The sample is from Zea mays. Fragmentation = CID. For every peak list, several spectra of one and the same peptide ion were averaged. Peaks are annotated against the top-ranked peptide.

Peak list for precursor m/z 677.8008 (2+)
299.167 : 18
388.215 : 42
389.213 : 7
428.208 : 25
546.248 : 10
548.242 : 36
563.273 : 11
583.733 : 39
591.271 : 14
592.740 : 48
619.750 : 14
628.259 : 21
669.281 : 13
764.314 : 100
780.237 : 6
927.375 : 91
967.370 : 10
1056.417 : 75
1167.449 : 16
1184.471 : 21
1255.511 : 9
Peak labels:
388.22: y4
548.24: y5 +C(cam)
764.31: y7 +SE
927.38: y8 +Y
1056.42: y9 +E
1184.47: y10 +Q
592.74: y10^2
1255.51: y11 +A
628.26: y11^2
299.17: b3 +VAQ
428.21: b4 +E
591.27: b5 +Y
967.37: b8 +SEC(cam)
1167.45: y10-NH3
583.73: y10-H2O^2
619.75: y11-NH3^2
563.27: a5
669.28: parent-NH3^2
389.21: y4 iso1
Proposed peptide: VAQEYSEC(cam)PSGK, 0.99
Modifications: carbamidomethylation on C8
Formula: C56H87N15O22S
Theoretical neutral mass: 1353.5871 Da
Share of listed intensity explained: 97%
Backbone bonds with an ion: 7 of 11
Stretches of unproven order: S6-E7, P9-K12